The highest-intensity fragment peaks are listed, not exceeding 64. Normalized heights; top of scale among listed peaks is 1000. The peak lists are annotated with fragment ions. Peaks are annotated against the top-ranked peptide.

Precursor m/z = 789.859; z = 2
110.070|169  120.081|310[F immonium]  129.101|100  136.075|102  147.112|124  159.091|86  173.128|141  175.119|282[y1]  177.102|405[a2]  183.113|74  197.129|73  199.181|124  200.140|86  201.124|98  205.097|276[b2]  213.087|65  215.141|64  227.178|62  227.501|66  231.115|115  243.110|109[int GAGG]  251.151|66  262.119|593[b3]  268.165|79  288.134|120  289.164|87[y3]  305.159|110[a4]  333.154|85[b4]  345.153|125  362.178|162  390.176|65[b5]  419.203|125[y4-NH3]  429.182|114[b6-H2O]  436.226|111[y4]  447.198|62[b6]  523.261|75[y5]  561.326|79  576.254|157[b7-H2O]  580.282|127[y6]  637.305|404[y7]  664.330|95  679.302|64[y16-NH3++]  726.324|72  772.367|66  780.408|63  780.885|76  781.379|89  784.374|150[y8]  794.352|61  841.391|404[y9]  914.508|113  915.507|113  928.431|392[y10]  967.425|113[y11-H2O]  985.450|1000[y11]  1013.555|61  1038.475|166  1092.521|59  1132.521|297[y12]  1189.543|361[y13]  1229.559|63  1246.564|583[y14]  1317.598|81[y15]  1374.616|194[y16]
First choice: GFGAGGFGSGFGGSFGGR, probability 0.99
Calculated mass: 1577.7011 Da; Matched intensity: 69%; Bond coverage: 15 of 17; Source protein: KRT4 protein (KRT4, A4IFP2); Location: 89-106; Observed mass: 1577.703 Da; Peptide ends: one end was not made by the enzyme

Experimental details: The material is from Bos taurus. Conditions of this sample: strain: Holstein; material: rumen epithelium. Digestion was done with trypsin. Tandem mass spectra were obtained on Q Exactive HF by means of HCD fragmentation.